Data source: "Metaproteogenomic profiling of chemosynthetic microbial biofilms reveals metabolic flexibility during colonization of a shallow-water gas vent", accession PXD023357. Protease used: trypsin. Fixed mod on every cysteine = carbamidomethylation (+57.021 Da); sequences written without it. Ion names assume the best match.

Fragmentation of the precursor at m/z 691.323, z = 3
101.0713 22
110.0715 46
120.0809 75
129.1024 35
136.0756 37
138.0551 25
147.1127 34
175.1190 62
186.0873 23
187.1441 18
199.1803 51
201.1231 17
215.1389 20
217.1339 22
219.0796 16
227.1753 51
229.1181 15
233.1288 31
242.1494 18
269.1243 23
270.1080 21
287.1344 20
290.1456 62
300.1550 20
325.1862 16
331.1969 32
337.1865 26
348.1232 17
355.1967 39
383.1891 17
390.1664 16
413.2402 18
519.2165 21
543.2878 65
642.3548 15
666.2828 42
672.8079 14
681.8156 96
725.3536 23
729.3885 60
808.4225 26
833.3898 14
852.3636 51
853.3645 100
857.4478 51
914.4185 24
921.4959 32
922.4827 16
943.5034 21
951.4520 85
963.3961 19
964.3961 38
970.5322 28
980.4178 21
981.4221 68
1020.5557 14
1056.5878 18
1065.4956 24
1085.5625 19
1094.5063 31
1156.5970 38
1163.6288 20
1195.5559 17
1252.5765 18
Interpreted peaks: y1 175.12; y6 725.35; y8 951.45; y9 1065.50; y15(2+) 914.42; a2 217.13; int. PYE 390.17; imm(H) 110.07; imm(F) 120.08; imm(Y) 136.08
Possible identities:
1. FPYEVYAHNPESNTTFR (90%)
Modifications: none
Formula: C95H130N24O29
Cleavages seen: 5 of 16
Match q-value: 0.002
Observed mass: 2070.947 Da
Probable co-eluting peptide: QGTIQWFNDDR (2+), giving b2 186.09; b3 287.13; y2 290.15; y4 519.22; y5 666.28; y6 852.36; y7 980.42